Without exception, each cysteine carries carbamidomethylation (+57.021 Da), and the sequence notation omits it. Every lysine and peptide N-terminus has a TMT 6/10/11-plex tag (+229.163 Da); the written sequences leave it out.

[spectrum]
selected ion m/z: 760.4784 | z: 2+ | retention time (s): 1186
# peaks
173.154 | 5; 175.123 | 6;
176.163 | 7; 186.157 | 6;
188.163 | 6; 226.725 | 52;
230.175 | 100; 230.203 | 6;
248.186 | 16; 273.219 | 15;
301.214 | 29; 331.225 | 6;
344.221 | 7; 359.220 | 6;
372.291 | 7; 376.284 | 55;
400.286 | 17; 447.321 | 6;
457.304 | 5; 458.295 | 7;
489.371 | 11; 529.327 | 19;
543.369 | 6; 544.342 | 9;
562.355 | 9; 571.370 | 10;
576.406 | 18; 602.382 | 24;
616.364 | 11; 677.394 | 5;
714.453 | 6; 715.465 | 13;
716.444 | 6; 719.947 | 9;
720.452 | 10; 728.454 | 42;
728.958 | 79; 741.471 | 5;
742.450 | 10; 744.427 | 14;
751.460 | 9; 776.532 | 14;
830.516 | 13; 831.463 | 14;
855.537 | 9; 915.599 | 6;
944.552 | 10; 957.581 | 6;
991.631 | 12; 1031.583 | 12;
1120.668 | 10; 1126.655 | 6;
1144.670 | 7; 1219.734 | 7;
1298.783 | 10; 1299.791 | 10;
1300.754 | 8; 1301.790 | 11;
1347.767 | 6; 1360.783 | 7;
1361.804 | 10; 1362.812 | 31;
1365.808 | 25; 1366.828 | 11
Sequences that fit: {"AVESQSLSIK": 0.90}
PTMs: only the fixed ones | Error: +26.3 ppm | Bond coverage: 9 of 9 | Peptide ends: one end was not made by the enzyme | Residues whose order the peaks leave open: none
Identified fragments:
* 230.18 = tag ion
* 273.22 = a1
* 301.21 = b1
* 372.29 = a2
* 376.28 = y1
* 400.29 = b2
* 489.37 = y2
* 529.33 = b3
* 576.41 = y3
* 616.36 = b4
* 744.43 = b5
* 751.46 = prec-H2O++
* 776.53 = y5
* 831.46 = b6
* 944.55 = b7
* 991.63 = y7
* 1031.58 = b8
* 1120.67 = y8
* 1126.66 = b9-H2O
* 1144.67 = b9
* 1219.73 = y9

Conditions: The analysed material came from Arabidopsis thaliana. Sample conditions: material: whole seedlings. The peptides result from digestion with trypsin. Which instrument and fragmentation? Q Exactive and HCD.